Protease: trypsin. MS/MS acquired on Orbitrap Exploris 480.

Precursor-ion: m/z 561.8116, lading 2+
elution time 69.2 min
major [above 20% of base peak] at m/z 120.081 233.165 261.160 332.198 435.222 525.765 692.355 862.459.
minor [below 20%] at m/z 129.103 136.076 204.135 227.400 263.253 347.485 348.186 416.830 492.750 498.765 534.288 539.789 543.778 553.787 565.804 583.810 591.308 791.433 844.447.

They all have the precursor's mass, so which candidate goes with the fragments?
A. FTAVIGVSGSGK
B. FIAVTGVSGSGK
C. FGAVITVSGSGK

The answer is FIAVTGVSGSGK, option B. Matched b and y fragment ions: 5 for A, 10 for B and 4 for C.

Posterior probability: 99%
Peak identities: 120.081 is F immonium | 129.103 is y1-H2O | 204.135 is y2 | 233.165 is a2 | 261.160 is b2 | 332.198 is b3 | 348.186 is y4 | 435.222 is y5 | 534.288 is y6 | 591.308 is y7 | 692.355 is y8 | 791.433 is y9 | 844.447 is y10-H2O | 862.459 is y10